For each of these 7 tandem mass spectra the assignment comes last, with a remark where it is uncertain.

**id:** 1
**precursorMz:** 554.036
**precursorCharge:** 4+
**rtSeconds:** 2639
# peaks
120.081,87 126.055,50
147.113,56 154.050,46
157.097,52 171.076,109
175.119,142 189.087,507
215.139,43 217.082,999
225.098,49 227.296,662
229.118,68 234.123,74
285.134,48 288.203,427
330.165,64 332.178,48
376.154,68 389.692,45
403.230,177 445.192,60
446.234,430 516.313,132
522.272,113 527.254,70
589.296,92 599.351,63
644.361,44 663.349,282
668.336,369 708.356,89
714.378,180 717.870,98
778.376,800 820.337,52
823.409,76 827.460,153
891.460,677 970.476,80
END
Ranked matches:
#1 SHIQQLRVEEDVASDLVM[Oxidation]K	good
Intensity explained: 9%
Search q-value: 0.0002
Source protein: UDP-glucose:glycoprotein glucosyltransferase 1 (UGGT1, Q9NYU2)
Species: Homo sapiens
Matched peaks: 147.113 -> y1, 225.098 -> b2, 644.361 -> y6-CH4SO, 668.336 -> b11++, 708.356 -> y6, 717.870 -> b12++
Probable second peptide in the scan: SELDM[Oxidation]LDIR [z=2] - 175.119 -> y1, 217.082 -> b2, 288.203 -> y2, 330.165 -> b3, 403.230 -> y3, 445.192 -> b4, 516.313 -> y4, 663.349 -> y5, 778.376 -> y6, 820.337 -> b7, 891.460 -> y7

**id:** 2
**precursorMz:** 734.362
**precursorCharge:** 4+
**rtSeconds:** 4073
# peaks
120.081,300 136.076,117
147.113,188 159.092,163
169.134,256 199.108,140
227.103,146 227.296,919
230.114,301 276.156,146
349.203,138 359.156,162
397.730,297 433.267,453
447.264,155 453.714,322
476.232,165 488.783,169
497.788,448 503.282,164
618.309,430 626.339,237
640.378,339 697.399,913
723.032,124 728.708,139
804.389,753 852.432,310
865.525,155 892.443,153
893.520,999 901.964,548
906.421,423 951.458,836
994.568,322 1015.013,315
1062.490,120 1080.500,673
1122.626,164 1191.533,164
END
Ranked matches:
#1 M[Oxidation]LNGRLDNEFDRLIVPEPDVDFDAK	tentative
Matched peaks: 120.081 -> immonium F, 147.113 -> y1, 453.714 -> y8++, 852.432 -> b14++, 901.964 -> b15++, 906.421 -> y8, 1015.013 -> b17++
Probable second peptide in the scan: LREQLGPVTQEFWDNLEK [z=3] - 276.156 -> y2, 503.282 -> y4, 618.309 -> y5, 640.378 -> b5, 697.399 -> b6, 804.389 -> y6, 893.520 -> b8, 951.458 -> y7, 994.568 -> b9, 1080.500 -> y8, 1122.626 -> b10

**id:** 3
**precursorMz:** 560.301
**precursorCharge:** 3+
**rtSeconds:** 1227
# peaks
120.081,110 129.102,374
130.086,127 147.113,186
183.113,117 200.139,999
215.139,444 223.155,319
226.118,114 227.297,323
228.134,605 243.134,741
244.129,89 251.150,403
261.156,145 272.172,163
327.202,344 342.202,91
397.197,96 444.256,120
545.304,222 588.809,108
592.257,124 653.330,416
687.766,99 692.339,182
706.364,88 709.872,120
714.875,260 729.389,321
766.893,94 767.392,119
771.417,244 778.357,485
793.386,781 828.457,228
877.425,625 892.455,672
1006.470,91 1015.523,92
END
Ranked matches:
#1 HLQLAVRNDEELNK	good
Intensity explained: 27%
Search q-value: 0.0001
Source protein: Histone H2A type 2-B (H2AC21, Q8IUE6)
Species: Homo sapiens
Matched peaks: 129.102 -> y1-H2O, 130.086 -> y1-NH3, 147.113 -> y1, 223.155 -> a2, 244.129 -> y2-NH3, 251.150 -> b2, 261.156 -> y2, 588.809 -> b10++, 653.330 -> b11++, 706.364 -> y12-NH3++, 709.872 -> b12++, 714.875 -> y12++, 766.893 -> b13++, 767.392 -> b13++ M+1, 771.417 -> y13++
Probable second peptide in the scan: NLVTM[Oxidation]TTAPR [z=2] - 228.134 -> b2, 272.172 -> y2, 327.202 -> b3, 444.256 -> y4, 545.304 -> y5, 692.339 -> y6, 793.386 -> y7, 892.455 -> y8

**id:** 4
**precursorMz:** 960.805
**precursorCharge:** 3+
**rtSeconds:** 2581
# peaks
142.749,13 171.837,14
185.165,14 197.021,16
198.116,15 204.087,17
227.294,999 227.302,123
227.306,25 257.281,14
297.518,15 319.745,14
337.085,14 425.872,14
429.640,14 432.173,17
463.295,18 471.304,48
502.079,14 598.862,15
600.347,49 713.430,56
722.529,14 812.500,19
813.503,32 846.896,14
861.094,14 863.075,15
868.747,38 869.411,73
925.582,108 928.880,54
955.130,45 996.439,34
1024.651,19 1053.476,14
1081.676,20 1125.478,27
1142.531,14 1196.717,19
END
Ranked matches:
#1 [Gln->pyro-Glu]-QNPSTREAEEETTNDNGVLVLEPARK	good
Intensity explained: 24%
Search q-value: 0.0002
Source protein: Cell surface glycoprotein MUC18 (MCAM, P43121)
Species: Homo sapiens
Matched peaks: 432.173 -> internal TTND, 463.295 -> y8++, 471.304 -> y4, 600.347 -> y5, 713.430 -> y6, 812.500 -> y7, 925.582 -> y8, 928.880 -> b17++, 955.130 -> p-NH3+++, 996.439 -> b9, 1024.651 -> y9, 1081.676 -> y10, 1125.478 -> b10

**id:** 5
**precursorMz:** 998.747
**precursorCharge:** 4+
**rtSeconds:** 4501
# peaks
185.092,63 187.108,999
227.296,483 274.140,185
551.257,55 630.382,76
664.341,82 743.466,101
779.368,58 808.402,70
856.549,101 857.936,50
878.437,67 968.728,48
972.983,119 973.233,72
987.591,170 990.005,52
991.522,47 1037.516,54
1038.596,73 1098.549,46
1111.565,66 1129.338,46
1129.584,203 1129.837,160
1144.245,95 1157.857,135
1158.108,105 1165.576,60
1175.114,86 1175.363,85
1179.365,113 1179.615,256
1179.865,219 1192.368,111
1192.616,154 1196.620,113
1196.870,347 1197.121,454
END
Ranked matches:
#1 M[Oxidation]LVVLLQGTREEDDVVSEDLVQQDVQDLYEAGELK	tentative
Matched peaks: 808.402 -> b14++, 857.936 -> b15++, 972.983 -> y17-H2O++, 1037.516 -> y9, 1129.584 -> b20++, 1165.576 -> y10

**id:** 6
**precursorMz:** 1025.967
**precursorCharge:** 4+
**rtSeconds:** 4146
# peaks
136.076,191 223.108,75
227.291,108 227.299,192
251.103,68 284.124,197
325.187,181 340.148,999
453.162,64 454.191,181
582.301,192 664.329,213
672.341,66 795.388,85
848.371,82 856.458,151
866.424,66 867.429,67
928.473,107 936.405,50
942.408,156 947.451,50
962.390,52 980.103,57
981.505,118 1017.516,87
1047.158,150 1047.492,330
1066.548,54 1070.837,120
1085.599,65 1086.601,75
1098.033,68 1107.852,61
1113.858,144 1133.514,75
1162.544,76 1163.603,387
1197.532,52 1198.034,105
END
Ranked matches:
#1 YSSDYFQAPSDYRYYPYQSFQTPQHPSFLFQDK	good
Intensity explained: 27%
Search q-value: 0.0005
Source protein: Galectin-3-binding protein (LGALS3BP, Q08380)
Species: Homo sapiens
Matched peaks: 136.076 -> immonium Y, 223.108 -> a2, 251.103 -> b2, 453.162 -> b4, 672.341 -> y11++, 867.429 -> y7-NH3, 947.451 -> y22+++, 962.390 -> b8, 981.505 -> y8, 1047.158 -> y25+++, 1047.492 -> y25+++ M+1, 1070.837 -> y26+++, 1098.033 -> y18++, 1162.544 -> y28+++

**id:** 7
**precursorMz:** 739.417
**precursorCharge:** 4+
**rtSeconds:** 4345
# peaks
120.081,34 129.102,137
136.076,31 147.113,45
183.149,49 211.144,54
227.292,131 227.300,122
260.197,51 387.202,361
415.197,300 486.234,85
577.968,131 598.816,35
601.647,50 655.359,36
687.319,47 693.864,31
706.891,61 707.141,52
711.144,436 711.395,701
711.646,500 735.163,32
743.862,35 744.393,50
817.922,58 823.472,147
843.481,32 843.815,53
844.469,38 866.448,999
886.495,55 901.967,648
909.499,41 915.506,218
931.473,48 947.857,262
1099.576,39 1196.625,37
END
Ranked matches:
#1 IPSETLNRILGDPEALRDLLNNHILK	good
Intensity explained: 45%
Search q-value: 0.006
Source protein: Transforming growth factor-beta-induced protein ig-h3 (TGFBI, Q15582)
Species: Homo sapiens
Matched peaks: 129.102 -> y1-H2O, 147.113 -> y1, 183.149 -> a2, 211.144 -> b2, 260.197 -> y2, 655.359 -> b12++, 711.144 -> y25++++, 711.395 -> y25++++ M+1, 711.646 -> y25++++ M+2, 735.163 -> p-NH3++++, 823.472 -> y14++, 843.481 -> y22+++, 843.815 -> y22+++ M+1, 886.495 -> y23+++, 909.499 -> y16++, 915.506 -> y24+++, 947.857 -> y25+++

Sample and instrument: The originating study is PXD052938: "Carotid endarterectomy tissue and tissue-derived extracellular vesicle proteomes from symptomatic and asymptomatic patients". Sample species: Homo sapiens. Digestion was done with trypsin. The mass spectrometer used was Orbitrap Exploris 480, with HCD as the fragmentation method.